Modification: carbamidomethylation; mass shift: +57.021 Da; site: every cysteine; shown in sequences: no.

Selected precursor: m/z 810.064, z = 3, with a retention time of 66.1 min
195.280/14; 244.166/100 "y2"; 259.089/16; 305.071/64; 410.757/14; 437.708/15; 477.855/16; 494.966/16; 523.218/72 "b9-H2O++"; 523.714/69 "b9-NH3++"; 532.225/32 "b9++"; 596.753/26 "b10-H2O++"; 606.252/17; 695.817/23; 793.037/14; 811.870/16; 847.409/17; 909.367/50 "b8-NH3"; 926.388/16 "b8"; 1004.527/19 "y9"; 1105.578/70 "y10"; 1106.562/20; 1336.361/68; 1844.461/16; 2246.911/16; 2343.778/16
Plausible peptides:
1. QDEHSSLEHFITFSVINAEPK (fairly confident)
Mods: none
Molecular formula: C108H162N28O36
Backbone bonds with an ion: 5 of 20
Protein: Bet v1-like protein (SMACR_00808, A0A8S8ZYQ9)
Residues: 73-93
Taxon: Sordaria macrospora
Observed mass: 2427.170 Da

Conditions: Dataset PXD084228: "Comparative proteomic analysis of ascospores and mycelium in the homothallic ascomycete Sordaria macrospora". The specimen is from Sordaria macrospora. Recorded for this sample: genotype: wild type; medium: SWG medium. Digestion: trypsin. For these measurements the instrument was Q Exactive HF and fragmentation was done by HCD.